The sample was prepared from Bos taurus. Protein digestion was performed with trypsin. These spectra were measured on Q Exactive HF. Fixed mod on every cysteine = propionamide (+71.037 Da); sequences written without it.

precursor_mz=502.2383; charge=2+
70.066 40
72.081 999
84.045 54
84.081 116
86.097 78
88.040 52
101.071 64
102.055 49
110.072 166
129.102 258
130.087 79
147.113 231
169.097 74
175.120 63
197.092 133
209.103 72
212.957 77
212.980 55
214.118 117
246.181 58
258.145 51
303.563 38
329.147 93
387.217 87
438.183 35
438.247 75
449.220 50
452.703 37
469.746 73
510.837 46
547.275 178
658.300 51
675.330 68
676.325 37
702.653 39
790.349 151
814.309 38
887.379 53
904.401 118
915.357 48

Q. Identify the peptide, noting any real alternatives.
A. VNDQGDEVK (0.99)

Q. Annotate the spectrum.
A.
* 72.081 = immonium V
* 84.045 = immonium E-H2O
* 84.081 = immonium K-NH3
* 88.040 = immonium D
* 101.071 = immonium Q
* 102.055 = immonium E
* 129.102 = y1-H2O
* 130.087 = y1-NH3
* 147.113 = y1
* 197.092 = b2-NH3
* 214.118 = b2
* 246.181 = y2
* 329.147 = b3
* 452.703 = y8^2+
* 547.275 = y5
* 658.300 = y6-NH3
* 675.330 = y6
* 790.349 = y7
* 887.379 = y8-NH3
* 904.401 = y8

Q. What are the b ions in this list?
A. b2 and b3.

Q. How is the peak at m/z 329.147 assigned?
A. The ion b3 gives the peak at m/z 329.147; it corresponds to the first 3 residues (VND), charge 1+.

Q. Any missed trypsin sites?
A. The peptide contains none.

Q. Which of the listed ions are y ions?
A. y1, y2, y5, y6, y7 and y8.